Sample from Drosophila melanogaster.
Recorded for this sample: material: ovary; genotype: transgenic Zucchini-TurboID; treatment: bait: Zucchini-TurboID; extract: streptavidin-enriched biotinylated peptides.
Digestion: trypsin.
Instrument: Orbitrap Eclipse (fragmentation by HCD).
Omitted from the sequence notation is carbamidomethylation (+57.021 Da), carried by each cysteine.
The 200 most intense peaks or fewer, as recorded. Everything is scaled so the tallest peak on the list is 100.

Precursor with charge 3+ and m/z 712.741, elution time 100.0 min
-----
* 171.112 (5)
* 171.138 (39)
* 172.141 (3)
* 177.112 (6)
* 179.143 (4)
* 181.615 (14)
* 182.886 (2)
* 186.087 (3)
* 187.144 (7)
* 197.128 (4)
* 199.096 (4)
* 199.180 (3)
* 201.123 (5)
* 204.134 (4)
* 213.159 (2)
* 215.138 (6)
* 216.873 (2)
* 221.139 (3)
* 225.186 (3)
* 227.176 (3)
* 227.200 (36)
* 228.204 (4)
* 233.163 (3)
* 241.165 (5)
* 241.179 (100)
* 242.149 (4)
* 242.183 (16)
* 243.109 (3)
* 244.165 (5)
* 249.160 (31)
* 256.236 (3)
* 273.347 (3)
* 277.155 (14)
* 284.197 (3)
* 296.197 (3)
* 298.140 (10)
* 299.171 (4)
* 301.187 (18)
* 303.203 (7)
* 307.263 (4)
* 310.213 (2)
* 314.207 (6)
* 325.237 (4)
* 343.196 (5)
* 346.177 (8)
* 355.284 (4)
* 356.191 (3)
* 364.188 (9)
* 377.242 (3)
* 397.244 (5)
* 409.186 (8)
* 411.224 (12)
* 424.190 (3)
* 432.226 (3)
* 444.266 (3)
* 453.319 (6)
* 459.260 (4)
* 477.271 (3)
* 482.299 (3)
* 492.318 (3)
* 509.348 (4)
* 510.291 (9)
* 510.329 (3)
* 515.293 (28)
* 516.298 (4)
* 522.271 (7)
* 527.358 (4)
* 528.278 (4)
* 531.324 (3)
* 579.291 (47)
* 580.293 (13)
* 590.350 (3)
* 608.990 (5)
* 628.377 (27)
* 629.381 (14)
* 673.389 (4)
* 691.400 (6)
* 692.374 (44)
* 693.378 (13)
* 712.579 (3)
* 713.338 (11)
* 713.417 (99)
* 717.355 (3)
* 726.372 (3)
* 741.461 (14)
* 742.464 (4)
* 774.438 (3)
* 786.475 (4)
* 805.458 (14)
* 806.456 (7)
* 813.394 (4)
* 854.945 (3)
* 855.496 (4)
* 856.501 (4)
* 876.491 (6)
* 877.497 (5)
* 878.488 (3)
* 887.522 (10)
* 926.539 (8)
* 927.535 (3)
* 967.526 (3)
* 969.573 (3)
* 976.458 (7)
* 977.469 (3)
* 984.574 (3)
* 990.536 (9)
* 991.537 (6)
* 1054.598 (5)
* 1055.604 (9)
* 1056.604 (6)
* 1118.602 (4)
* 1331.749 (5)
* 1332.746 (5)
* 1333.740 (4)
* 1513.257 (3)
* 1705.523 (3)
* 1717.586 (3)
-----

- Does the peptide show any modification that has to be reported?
  Yes (oxidation on M18).

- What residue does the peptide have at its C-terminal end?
  The residue is arginine (R).

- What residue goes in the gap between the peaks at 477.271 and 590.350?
  It works out to 113.079, which fits leucine or isoleucine (L/I) (residue mass 113.084).

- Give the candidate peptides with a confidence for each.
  {"YISLLTLTLQNAILGLSM(ox)R": 0.99}

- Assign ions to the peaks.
  249.160 = a2, 277.155 = b2, 284.197 = ILG internal, 296.197 = ISL-18 internal, 299.171 = NAI internal, 314.207 = ISL internal, 343.196 = TLQ internal, 346.177 = b3-18, 356.191 = LQN internal, 364.188 = b3, 409.186 = y3, 459.260 = b4-18, 477.271 = b4, 515.293 = y5-64, 516.298 = y5-64+i, 522.271 = y4, 579.291 = y5, 580.293 = y5+i, 590.350 = b5, 628.377 = y6-64, 629.381 = y6-64+i, 673.389 = b6-18, 691.400 = b6, 692.374 = y6, 693.378 = y6+i, 741.461 = y7-64, 742.464 = y7-64+i, 786.475 = b7-18, 805.458 = y7, 806.456 = y7+i, 876.491 = y8, 877.497 = y8+i, 887.522 = b8-18, 926.539 = y9-64, 927.535 = y9-64+i, 990.536 = y9, 991.537 = y9+i, 1054.598 = y10-64, 1118.602 = y10, 1331.749 = b12, 1332.746 = y12, 1333.740 = y12+i